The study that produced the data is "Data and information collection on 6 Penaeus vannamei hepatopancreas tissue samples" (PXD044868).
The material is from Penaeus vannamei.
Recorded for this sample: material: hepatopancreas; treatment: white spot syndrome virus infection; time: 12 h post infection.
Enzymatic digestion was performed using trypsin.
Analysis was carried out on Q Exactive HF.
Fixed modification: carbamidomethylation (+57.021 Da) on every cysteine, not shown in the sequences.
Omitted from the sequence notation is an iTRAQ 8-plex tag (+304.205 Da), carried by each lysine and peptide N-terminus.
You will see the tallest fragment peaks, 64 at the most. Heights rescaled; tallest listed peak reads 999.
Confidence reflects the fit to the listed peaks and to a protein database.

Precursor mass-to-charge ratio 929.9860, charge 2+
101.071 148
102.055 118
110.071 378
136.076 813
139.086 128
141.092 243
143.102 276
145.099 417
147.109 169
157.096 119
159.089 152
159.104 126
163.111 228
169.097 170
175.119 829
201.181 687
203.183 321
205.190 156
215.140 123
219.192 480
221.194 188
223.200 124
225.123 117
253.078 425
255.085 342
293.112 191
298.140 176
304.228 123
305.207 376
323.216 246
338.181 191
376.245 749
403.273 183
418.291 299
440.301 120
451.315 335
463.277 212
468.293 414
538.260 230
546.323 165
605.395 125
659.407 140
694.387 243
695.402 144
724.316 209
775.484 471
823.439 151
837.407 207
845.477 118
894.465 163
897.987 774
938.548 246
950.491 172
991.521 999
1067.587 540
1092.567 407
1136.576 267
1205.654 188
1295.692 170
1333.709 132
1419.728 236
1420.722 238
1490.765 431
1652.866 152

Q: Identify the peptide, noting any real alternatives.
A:
1) ASM[+15.9949]IWIIGEYAER, 0.99

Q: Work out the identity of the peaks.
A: y_1 = 175.119; Imm-Y = 136.076; precursor-CH4SO^2 = 897.987; b_1 = 376.245; y_9 = 1136.576; y_12-CH4SO iso1 = 1420.722; y_12-CH4SO = 1419.728; y_4 = 538.260; b_2 = 463.277; y_6 = 724.316; y_7 = 837.407; y_8 = 950.491; Imm-W = 159.089; Imm-E = 102.055; b_5-CH4SO = 845.477

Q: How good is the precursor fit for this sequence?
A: The calculated value is m/z 929.9874, and the resulting error is -1.5 ppm.